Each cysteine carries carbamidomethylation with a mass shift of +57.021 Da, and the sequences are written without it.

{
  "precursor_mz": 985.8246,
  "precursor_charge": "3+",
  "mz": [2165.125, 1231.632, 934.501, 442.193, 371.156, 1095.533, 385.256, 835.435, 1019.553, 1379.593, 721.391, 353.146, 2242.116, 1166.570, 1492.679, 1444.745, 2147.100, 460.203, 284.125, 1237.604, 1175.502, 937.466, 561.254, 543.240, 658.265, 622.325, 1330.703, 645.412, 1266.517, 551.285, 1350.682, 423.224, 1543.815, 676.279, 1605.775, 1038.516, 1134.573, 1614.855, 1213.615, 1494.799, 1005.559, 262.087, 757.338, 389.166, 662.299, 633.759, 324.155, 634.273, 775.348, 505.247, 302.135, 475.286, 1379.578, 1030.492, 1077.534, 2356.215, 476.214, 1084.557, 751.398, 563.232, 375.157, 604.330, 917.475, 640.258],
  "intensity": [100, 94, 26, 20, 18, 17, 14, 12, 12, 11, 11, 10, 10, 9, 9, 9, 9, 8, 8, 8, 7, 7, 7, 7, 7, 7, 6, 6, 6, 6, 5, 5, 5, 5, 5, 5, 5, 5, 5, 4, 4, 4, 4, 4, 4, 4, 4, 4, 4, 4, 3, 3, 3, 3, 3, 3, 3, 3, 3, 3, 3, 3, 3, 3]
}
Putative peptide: NM(+15.99)ITGTSQADCAILIIAAGTGEFEAGISK 0.90
Modifications: oxidation on M2
Theoretical neutral mass: 2954.4365 Da
Error: +5.2 ppm
Matched intensity: 32%
Cleavages seen: 14 of 28
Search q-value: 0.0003
Stretches of unproven order: N1-M2, I3-T4, G5-A12, G21-E22, A25-K29
Interpreted peaks:
- b2, 262.087
- y5, 475.286
- b4, 476.214
- y6, 604.330
- y7, 751.398
- y9, 937.466
- y10, 1038.516
- y11-H2O, 1077.534
- y11, 1095.533
- y12, 1166.570
- y25-H2O 2+, 1231.632
- y13, 1237.604
- b12, 1266.517
- y14, 1350.682
- b13, 1379.593
- b14, 1492.679
- b15, 1605.775

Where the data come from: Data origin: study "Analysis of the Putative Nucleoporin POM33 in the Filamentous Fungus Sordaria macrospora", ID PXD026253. Sampled organism(s): Sordaria macrospora. Recorded for this sample: material: mycelium; medium: biomalt maize medium (BMM), liquid; time: 3 days growth; extract: anti-TagRFP-T pulldown, in-gel tryptic digest. Proteolysis was carried out with trypsin. MS used: Q Exactive HF. Fragment peaks have been charge-reduced to 1+ wherever their charge could be determined.